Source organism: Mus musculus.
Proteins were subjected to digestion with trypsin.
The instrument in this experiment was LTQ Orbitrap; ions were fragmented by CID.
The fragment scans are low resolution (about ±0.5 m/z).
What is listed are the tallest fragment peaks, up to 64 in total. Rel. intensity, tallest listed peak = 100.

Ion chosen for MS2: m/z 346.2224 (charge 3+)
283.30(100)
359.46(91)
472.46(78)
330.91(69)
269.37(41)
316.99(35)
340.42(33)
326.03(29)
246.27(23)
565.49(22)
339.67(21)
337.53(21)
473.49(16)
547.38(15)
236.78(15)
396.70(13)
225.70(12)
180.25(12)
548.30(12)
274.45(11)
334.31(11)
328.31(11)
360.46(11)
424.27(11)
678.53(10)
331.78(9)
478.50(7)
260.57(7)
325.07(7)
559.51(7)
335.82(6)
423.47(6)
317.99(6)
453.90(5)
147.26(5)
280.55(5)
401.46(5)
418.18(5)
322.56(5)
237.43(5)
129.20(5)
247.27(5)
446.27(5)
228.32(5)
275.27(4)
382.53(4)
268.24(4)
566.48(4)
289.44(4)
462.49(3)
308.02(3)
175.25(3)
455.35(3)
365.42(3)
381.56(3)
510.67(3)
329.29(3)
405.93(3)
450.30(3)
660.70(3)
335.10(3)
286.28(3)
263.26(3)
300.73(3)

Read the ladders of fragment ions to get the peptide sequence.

Precursor m/z 346.2224 at 3+ works out to 1035.645 Da neutral mass.

The y-ion series, read from the C-terminus, with a start of 19.018 (water plus a proton):
y1 147.26: +128.24 = K/Q
y2 246.27: +99.01 = V
y3 359.46: +113.19 = L/I
y4 472.46: +113.00 = L/I
y5 559.51: +87.05 = S
Remaining mass between the last y ion and MH+: 477.14 = a gap (residues unknown)

The b series goes from the N-terminus, and its starting value is a proton (1.007):
b? 365.42: +364.41 = a gap (residues unknown)
b? 478.50: +113.08 = L/I
b? 565.49: +86.99 = S
b? 678.53: +113.04 = L/I
The whole peptide (MH+ - H2O) lies 340.11 above the last b ion, matching a gap (residues unknown)

Reading, N- to C-terminus: {364.41}LSLLV(K/Q) (unresolved stretches are given as masses). L stands for leucine or isoleucine, which have the same mass.

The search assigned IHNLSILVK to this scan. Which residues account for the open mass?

Gap 364.41 -> IHN (364.186)
Whole peptide: calculated 1035.644 Da, measured 1035.645.

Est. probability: 99%
Ion assignments: y1 at 147.26; y2 at 246.27; y3 at 359.46; y3++ at 180.25; y4 at 472.46; y4++ at 236.78; y5 at 559.51; y8++ at 462.49; b3 at 365.42; b4 at 478.50; b5 at 565.49; b5++ at 283.30; b6 at 678.53; b7++ at 396.70; y1-H2O at 129.20; b5-H2O at 547.38; b5-H2O++ at 274.45; b6-H2O++ at 330.91; y3 M+1 at 360.46; y4 M+1 at 473.49; b5 M+1 at 566.48